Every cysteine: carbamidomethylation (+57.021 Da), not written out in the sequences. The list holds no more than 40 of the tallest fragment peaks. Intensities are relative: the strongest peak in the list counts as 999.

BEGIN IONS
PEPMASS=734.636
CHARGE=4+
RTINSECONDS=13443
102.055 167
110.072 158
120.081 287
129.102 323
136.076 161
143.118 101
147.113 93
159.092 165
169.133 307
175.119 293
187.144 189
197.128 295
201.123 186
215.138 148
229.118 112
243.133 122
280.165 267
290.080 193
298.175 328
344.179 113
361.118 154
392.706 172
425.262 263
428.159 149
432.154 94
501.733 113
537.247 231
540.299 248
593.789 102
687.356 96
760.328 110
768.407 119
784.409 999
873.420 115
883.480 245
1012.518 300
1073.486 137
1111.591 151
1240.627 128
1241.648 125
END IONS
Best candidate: CEAAKEALEALVPVTIEVEVPFDLHR (99%)
Modified residues: only the fixed ones
Explained intensity: 86%
Bond coverage: 16 of 25
From protein: Vigilin (HDLBP, Q00341)
Precursor neutral mass: 2934.515 Da
Order not fixed by the main ion series: C1-E2, K5-A7, V12-I16, F22-D23, L24-H25
Ions assigned: [(102.055, "imm. E"), (110.072, "imm. H"), (120.081, "imm. F"), (169.133, "internal VP-CO"), (175.119, "y1"), (187.144, "internal TI-CO"), (197.128, "internal VP"), (201.123, "internal VT"), (215.138, "internal TI"), (229.118, "internal EV"), (243.133, "internal LE"), (280.165, "internal PVT-H2O"), (290.080, "b2"), (298.175, "internal PVT"), (344.179, "y5^2+"), (361.118, "b3"), (392.706, "y6^2+"), (425.262, "y3"), (432.154, "b4"), (501.733, "b9^2+"), (537.247, "b10^2+"), (540.299, "internal PVTIE"), (593.789, "b11^2+"), (687.356, "y5"), (760.328, "b7"), (768.407, "y13-H2O^2+"), (784.409, "y6"), (873.420, "b8"), (883.480, "y7"), (1012.518, "y8"), (1073.486, "b10"), (1111.591, "y9"), (1240.627, "y10")]

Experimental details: The sample originates from Homo sapiens. The sample: material: primary fibroblasts; treatment: untreated control; extract: nuclear protein fraction; method: LC-MS/MS Q Exactive, data-dependent, label-free. Protein cleavage by trypsin. Fragmentation was done with HCD.